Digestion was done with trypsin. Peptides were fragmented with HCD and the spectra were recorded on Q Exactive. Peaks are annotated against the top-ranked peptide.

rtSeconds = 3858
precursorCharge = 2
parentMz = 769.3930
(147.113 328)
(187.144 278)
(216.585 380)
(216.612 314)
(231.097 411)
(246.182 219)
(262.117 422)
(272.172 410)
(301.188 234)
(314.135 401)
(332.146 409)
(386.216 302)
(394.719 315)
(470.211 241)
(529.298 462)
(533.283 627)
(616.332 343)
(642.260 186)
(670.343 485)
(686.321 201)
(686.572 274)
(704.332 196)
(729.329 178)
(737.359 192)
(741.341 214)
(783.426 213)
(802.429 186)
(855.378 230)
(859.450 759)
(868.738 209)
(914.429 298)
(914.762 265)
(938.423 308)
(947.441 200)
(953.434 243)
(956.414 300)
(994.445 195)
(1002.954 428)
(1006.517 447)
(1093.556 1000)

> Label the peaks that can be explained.
y1	147.113
y2	246.182
y5	529.298
y6	616.332
y8	802.429
y9	859.450
y10	1006.517
y11	1093.556
b2	231.097
b3	332.146
b3-H2O	314.135

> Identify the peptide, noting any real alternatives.
TETISFGSVSPGEVK, probability 99%

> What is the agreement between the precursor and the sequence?
That is an error of +2.8 ppm, since the calculated m/z is 769.3909.

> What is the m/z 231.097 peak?
The identity of the m/z 231.097 peak is b2: the first 2 residues (TE), charge 1+.

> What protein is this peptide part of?
Protein 4.1 (EPB41L3, E1B7S3), residues 961 to 975.

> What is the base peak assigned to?
The peak at m/z 1093.556 comes from y11, that is, the last 11 residues (SFGSVSPGEVK), charge 1+.